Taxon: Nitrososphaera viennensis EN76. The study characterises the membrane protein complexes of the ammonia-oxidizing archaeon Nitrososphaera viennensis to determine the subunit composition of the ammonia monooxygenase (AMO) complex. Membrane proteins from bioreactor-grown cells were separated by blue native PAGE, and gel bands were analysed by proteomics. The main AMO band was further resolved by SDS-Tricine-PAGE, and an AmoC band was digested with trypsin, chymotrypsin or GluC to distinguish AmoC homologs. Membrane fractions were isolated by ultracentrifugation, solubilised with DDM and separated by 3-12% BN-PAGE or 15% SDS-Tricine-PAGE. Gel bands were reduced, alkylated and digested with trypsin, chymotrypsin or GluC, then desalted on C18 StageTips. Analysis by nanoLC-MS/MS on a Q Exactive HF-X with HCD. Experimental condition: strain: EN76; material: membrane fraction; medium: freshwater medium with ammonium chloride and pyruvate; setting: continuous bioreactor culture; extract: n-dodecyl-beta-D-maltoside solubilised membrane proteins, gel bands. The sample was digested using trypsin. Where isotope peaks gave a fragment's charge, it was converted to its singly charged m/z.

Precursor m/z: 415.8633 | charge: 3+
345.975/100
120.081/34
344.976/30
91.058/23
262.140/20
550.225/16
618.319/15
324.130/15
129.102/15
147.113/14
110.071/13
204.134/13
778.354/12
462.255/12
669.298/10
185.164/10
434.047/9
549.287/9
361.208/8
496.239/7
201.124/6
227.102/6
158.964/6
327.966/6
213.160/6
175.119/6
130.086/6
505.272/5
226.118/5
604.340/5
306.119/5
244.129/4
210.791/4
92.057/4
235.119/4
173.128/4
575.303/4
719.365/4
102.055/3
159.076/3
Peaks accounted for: 102.055 E immonium | 110.071 H immonium | 120.081 F immonium | 129.102 y1-H2O | 130.086 y1-NH3 | 147.113 y1 | 159.076 a2 | 244.129 y2-H2O | 262.140 y2 | 306.119 b3-H2O | 324.130 b3 | 361.208 y3 | 462.255 y4 | 549.287 y5 | 550.225 b5
Leading candidate: GEHPEFSTVDK
Conf.: 99%
PTMs: none; Elemental formula: C54H80N14O20; Calculated mass: 1244.5673 Da; Intensity explained: 37%; Bond coverage: 7 of 10; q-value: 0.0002